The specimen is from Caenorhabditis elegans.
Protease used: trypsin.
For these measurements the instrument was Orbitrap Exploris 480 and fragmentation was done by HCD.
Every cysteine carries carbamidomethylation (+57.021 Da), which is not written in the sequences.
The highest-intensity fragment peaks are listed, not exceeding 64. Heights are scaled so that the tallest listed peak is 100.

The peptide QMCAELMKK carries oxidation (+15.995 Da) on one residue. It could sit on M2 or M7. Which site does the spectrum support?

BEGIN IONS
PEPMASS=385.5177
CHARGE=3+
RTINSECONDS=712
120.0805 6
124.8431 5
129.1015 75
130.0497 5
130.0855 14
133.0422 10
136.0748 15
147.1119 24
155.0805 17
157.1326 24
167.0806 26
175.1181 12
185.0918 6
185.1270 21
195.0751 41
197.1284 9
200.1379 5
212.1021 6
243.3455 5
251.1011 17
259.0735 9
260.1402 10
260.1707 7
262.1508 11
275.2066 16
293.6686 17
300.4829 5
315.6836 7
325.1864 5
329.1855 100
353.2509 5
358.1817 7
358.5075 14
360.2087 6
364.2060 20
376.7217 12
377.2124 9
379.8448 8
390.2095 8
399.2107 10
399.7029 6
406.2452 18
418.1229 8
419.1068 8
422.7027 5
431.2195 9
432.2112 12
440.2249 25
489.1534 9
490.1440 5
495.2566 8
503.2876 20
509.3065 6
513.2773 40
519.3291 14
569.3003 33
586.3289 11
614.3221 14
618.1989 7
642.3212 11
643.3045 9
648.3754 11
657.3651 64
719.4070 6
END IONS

Fits M2, not M7: y3 at 406.2452, y7 2+ at 440.2249 and y4 at 519.3291. It is on M2, making the peptide QM(ox)CAELMKK.

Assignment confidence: very strong, 99%
Explained peaks:
ion	m/z
y1-H2O	129.1015
y1-NH3	130.0855
immonium C(cam)	133.0422
y1	147.1119
b2-CH4SO	212.1021
b2-NH3	259.0735
y4 2+	260.1707
y2	275.2066
y5-H2O 2+	315.6836
y6 2+	360.2087
precursor-NH3 3+	379.8448
y3	406.2452
b3-H2O	418.1229
b3-NH3	419.1068
y7-H2O 2+	431.2195
y7 2+	440.2249
b4-H2O	489.1534
b4-NH3	490.1440
y4	519.3291
b5-H2O	618.1989
y5	648.3754
y6	719.4070